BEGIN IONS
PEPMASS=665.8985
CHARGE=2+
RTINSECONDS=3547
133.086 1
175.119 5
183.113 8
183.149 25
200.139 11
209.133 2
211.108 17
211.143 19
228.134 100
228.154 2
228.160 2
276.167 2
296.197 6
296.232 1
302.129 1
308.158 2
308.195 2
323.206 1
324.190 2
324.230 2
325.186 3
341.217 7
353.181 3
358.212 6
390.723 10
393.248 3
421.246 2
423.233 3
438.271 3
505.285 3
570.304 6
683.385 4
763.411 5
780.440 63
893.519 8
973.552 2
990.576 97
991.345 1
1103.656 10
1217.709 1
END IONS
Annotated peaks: y(1) at 175.119, int(LP-CO) at 183.149, a(2) at 200.139, b(2)-NH3 at 211.108, int(LP) at 211.143, b(2) at 228.134, y(2) at 276.167, int(PIP) at 308.195, b(3)-H2O at 323.206, b(3)-NH3 at 324.190, int(LPI) at 324.230, int(NLP) at 325.186, b(3) at 341.217, int(PLF) at 358.212, y(6)^2 at 390.723, b(4)-NH3 at 421.246, y(3) at 423.233, b(4) at 438.271, y(4) at 570.304, y(5) at 683.385, y(6)-NH3 at 763.411, y(6) at 780.440, y(7) at 893.519, y(8)-NH3 at 973.552, y(8) at 990.576, y(9) at 1103.656, y(10) at 1217.709
Proposed peptides:
* LNLPIPLFFTR: 99%
Calculated mass: 1329.7809 Da
Explained intensity: 92%
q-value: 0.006
Peptide ends: one end was not made by the enzyme
Stretches of unproven order: none

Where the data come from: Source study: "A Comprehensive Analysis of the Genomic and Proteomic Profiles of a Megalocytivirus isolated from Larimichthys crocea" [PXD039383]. The sample derives from Megalocytivirus sp. Sample conditions: strain: FD201807; material: purified virions; genome: OQ475017. The digest was prepared with trypsin. Fragmentation by HCD; spectra measured on Q Exactive HF.